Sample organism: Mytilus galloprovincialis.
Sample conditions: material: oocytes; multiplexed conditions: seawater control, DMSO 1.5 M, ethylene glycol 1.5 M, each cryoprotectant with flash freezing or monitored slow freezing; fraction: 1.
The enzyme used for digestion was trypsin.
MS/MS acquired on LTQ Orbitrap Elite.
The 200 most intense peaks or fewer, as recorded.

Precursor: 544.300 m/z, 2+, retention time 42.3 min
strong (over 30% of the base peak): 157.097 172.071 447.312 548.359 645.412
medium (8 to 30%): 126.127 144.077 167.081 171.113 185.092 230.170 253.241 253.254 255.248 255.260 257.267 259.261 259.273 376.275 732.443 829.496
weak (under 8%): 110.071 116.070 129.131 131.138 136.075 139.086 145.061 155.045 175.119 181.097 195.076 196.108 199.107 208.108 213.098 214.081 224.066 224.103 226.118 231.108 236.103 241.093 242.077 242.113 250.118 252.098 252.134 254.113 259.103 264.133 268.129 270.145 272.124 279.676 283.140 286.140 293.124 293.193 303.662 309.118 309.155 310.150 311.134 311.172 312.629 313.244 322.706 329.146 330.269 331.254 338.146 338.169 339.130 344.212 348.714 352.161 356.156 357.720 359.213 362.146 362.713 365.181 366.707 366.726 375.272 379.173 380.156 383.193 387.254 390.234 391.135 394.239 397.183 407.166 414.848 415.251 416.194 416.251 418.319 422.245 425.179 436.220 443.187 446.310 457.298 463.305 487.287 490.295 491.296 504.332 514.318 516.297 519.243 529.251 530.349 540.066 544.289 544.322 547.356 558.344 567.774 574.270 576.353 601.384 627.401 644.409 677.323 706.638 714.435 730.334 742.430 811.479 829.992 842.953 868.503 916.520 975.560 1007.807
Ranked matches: {"GNSPGGIEK(tmt)": "95%"}
Intensity explained: 27% | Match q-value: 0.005 | Protein match: THD domain-containing protein (MGAL_10B066337, A0A8B6F0P1) | Neutral mass: 1086.585 Da
Marked peaks:
- 376.275: y1
- 732.443: y5
- 366.726: y5^2
- 829.496: y6
- 415.251: y6^2
- 916.520: y7
- 172.071: b2
- 259.103: b3
- 356.156: b4
- 714.435: y5-18
- 357.720: y5-18^2
- 811.479: y6-18
- 155.045: b2-17
- 241.093: b3-18
- 242.077: b3-17
- 338.146: b4-18
- 339.130: b4-17
- 144.077: a2
- 231.108: a3
- 224.103: internal-SPG-18
- 242.113: internal-SPG
- 230.170: intact tag
- 126.127: reporter ion
- 129.131: reporter ion
- 131.138: reporter ion